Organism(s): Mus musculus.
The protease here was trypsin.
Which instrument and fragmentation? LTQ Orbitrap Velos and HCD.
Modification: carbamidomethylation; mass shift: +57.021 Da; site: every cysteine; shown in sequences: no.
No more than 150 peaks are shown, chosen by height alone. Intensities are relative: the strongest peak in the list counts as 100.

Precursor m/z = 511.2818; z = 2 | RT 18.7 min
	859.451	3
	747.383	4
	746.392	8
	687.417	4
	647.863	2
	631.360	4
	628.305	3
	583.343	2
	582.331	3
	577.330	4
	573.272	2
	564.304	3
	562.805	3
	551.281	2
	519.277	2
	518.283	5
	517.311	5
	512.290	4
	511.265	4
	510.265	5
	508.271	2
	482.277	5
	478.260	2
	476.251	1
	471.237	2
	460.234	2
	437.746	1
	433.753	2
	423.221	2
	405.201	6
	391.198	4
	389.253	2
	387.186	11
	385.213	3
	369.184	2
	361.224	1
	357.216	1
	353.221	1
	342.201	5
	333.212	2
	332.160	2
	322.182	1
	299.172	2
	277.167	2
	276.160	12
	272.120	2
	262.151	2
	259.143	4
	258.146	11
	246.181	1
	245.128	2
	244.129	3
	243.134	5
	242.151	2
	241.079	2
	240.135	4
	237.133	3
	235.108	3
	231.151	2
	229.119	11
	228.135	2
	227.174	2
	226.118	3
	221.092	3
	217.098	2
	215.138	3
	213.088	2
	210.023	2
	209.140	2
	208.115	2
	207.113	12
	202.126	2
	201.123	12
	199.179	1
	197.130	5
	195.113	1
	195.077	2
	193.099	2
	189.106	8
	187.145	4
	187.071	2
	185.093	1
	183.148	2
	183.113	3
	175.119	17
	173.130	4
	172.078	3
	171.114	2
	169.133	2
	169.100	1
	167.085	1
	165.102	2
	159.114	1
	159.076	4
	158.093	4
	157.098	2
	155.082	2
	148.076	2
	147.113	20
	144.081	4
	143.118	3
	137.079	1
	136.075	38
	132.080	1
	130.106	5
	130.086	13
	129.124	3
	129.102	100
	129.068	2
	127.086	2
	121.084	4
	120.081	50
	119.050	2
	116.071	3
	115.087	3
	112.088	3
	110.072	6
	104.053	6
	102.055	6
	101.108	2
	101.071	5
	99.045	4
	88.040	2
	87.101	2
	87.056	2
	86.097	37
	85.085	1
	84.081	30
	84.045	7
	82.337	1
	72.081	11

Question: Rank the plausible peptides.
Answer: FKDLIEEK
Est. probability: 99%

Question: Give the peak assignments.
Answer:
84.045 immonium E-H2O
84.081 immonium K-NH3
85.085 immonium K-NH3 isotope
86.097 immonium L/I
87.101 immonium L/I isotope
88.040 immonium D
101.108 immonium K
102.055 immonium E
120.081 immonium F
121.084 immonium F isotope
129.102 y(1)-H2O+
130.086 y(1)-NH3+
130.106 y(1)-H2O+ isotope
147.113 y(1)+
244.129 b(4)-NH3++
258.146 y(2)-H2O+
259.143 b(2)-NH3+
276.160 y(2)+
277.167 y(2)+ isotope
342.201 internal-DLI
357.216 internal-KDL
387.186 y(3)-H2O+
391.198 b(3)+
405.201 y(3)+
437.746 y(7)++
518.283 y(4)+
631.360 y(5)+
746.392 y(6)+

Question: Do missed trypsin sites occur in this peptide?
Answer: 1, located after K2.

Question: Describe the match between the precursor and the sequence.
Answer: -0.1 ppm, based on a calculated m/z of 511.2819.

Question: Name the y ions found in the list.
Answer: y1, y2, y3, y4, y5, y6 and y7.

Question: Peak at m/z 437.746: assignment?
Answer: The identity of the m/z 437.746 peak is y(7)++: the last 7 residues (KDLIEEK), charge 2+.